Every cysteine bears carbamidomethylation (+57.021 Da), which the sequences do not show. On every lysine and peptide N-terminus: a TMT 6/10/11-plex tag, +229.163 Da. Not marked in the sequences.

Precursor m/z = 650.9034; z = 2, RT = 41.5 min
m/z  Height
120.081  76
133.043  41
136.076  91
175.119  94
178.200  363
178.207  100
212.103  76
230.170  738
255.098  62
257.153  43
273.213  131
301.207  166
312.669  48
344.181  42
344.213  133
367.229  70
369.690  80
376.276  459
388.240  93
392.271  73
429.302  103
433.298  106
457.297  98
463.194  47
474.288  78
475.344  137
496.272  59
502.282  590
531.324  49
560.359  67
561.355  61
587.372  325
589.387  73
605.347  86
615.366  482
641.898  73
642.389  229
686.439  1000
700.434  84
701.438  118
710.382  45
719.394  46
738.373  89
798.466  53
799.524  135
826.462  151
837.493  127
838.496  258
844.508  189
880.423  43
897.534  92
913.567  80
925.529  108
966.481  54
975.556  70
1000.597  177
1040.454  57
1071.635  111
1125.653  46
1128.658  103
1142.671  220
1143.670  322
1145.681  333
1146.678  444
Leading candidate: ASNLPNVK
Estimated confidence: 0.99
Modified residues: only the fixed ones
Elemental formula: C52[13C]8H103N13[15N]2O16
Precursor mass error: +0.5 ppm
Cleavages seen: 7 of 7
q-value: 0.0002
Protein match: Isoform 2 of Dysferlin (Dysf, Q9ESD7-2)
Explained peaks: y4 at 686.439; whole tag at 230.170; b3 at 502.282; b4 at 615.366; y1 at 376.276; a4 at 587.372; p-NH3^2 at 642.389; y7 at 1000.597; b1 at 301.207; b6 at 826.462; y2 at 475.344; y5 at 799.524; a1 at 273.213; b7 at 925.529; b2 at 388.240; a7 at 897.534; y6 at 913.567; a3 at 474.288; int(PN) at 212.103; p-H2O^2 at 641.898; y3 at 589.387; a6 at 798.466

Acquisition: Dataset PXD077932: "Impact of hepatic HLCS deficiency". Sample from Mus musculus. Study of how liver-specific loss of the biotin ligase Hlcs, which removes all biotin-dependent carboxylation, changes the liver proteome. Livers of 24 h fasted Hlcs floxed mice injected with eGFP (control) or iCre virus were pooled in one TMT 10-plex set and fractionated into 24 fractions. The peptides come from proteins digested with trypsin. The spectra come from Orbitrap Fusion Lumos, and fragmentation was by HCD.